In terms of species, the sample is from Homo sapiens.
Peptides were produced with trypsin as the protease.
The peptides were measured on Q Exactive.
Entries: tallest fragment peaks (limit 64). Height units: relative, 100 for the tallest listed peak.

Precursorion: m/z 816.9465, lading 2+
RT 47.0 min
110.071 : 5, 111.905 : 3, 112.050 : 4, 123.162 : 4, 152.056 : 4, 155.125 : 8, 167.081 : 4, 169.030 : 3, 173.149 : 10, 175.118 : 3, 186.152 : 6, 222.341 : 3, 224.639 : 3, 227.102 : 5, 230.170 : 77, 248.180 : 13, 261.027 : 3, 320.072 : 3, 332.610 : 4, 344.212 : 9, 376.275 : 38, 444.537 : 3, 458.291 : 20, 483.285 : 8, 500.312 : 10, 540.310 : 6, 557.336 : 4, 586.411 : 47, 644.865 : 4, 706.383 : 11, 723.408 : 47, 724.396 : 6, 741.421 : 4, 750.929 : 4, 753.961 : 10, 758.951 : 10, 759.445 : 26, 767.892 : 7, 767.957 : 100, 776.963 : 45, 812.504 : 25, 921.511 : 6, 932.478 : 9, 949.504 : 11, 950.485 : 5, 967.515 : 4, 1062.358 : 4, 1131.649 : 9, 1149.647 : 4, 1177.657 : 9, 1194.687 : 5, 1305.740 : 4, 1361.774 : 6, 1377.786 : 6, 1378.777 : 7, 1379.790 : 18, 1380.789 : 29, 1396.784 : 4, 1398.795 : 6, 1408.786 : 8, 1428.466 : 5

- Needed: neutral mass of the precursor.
  1631.878 Da, i.e. (m/z − 1.00728) × 2.

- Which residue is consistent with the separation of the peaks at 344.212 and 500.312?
  gap=156.100; residue=arginine (R); residue mass=156.101

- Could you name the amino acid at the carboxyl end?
  Lysine (K)

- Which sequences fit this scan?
  (tmt)-NRGPS(ph)PEPLK(tmt)
How sure: near certain, 99%

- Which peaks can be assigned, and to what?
  230.170: cleaved tag
344.212: b1
376.275: y1
483.285: b2-NH3
500.312: b2
540.310: b3-NH3
557.336: b3
586.411: y3
723.408: b5-H3PO4
767.957: p-H3PO4++
812.504: y5
949.504: b7-H3PO4

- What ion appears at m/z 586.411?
  m/z 586.411 is identified as y3, representing the last 3 residues (PLK), charge 1+.